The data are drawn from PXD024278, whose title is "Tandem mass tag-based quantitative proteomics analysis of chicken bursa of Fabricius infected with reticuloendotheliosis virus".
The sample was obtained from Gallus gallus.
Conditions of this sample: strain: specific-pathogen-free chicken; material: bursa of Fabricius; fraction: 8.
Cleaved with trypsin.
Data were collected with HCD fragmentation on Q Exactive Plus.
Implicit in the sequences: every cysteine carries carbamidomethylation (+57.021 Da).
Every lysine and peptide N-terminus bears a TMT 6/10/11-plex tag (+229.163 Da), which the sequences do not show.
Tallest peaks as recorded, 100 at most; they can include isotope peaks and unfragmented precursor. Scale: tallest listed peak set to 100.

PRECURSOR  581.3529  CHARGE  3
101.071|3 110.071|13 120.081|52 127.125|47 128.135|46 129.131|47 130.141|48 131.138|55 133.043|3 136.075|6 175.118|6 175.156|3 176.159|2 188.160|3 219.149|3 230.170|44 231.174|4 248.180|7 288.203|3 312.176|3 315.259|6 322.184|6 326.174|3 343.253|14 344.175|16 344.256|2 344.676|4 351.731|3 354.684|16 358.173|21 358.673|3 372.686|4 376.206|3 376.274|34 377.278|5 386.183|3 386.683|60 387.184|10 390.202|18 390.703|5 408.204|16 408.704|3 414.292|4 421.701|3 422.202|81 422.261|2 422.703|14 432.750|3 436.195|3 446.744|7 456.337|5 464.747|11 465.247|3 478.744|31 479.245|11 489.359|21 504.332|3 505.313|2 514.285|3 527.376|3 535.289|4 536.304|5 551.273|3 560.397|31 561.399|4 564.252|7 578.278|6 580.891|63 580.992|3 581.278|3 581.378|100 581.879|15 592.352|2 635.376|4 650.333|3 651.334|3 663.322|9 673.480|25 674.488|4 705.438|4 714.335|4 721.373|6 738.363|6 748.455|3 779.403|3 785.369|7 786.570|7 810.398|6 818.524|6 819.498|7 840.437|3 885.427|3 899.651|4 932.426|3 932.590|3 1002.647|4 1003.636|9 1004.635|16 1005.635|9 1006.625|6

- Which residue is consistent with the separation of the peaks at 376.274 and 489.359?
  Gap of 113.085 observed, consistent with residue mass 113.084 for leucine or isoleucine (L/I).

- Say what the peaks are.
  376.27 [y1 +K], 489.36 [y2 +L], 560.40 [y3 +A], 673.48 [y4 +L], 786.57 [y5 +I], 899.65 [y6 +L], 578.28 [b4], 358.17 [b5^2+ +H], 386.68 [b6^2+ +G], 422.20 [b7^2+ +A], 478.74 [b8^2+ +L], 535.29 [b9^2+ +I], 514.29 [b4-CH4SO], 779.40 [b7-CH4SO], 110.07 [imm(H)], 230.17 [tag ion], 127.13 [reporter], 128.14 [reporter], 129.13 [reporter], 130.14 [reporter], 131.14 [reporter], 231.17 [tag ion M+1], 358.67 [b5^2+ M+1], 377.28 [y1 M+1], 387.18 [b6^2+ M+1], 422.70 [b7^2+ M+1], 479.25 [b8^2+ M+1], 561.40 [y3 M+1], 674.49 [y4 M+1]

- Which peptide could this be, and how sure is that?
  SM(+15.99)GGHGALILALK
How sure: 99%

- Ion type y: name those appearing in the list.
  y1, y2, y3, y4, y5 and y6.